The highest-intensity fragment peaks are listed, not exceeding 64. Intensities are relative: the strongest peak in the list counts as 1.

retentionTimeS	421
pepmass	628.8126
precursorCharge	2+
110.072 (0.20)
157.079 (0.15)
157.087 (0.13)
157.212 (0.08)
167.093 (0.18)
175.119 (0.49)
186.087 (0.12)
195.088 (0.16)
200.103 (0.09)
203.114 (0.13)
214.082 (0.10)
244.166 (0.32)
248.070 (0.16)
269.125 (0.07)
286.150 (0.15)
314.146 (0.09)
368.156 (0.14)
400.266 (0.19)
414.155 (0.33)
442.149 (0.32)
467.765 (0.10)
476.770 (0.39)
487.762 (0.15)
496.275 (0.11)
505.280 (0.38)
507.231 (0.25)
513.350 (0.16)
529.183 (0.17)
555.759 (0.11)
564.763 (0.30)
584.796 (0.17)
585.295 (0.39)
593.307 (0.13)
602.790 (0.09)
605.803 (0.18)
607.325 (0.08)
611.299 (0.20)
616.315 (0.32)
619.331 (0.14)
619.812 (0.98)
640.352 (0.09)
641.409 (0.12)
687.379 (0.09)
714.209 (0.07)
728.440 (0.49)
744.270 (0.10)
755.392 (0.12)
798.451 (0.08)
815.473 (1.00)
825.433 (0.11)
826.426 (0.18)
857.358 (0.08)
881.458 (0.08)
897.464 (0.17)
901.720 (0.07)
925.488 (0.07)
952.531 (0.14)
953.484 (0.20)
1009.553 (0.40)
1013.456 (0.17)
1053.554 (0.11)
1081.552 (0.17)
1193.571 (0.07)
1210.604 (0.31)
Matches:
- SC(+57.02)GHSSQLRPK | 99%
PTMs: carbamidomethylation on C2 | Chemical formula: C50H85N19O17S | Precursor error: +1.2 ppm | Matched intensity: 58% | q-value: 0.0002 | Protein: Ubiquitin (UBI, X5DCD1) | Location: 114-124
Peaks accounted for: 244.166: y2, 400.266: y3, 513.350: y4, 641.409: y5, 728.440: y6, 815.473: y7, 952.531: y8, 476.770: y8++, 1009.553: y9, 505.280: y9++, 585.295: y10++, 248.070: b2, 442.149: b4, 529.183: b5, 744.270: b7, 857.358: b8, 1013.456: b9, 507.231: b9++, 555.759: b10++, 798.451: y7-NH3, 467.765: y8-H2O++, 496.275: y9-H2O++, 414.155: a4, 619.812: parent-H2O++, 167.093: int GH-CO, 195.088: int GH, 110.072: imm. H

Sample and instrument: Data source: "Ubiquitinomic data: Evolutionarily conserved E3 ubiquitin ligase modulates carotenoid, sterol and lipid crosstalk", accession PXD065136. The sample was prepared from Phaffia rhodozyma. Conditions of this sample: strain: CBS 6938; genotype: wild type; material: cells; time: 12 h culture; extract: K-ε-GG ubiquitin remnant peptide enrichment. The digest was prepared with trypsin. Instrument = Q Exactive HF-X; fragmentation = HCD.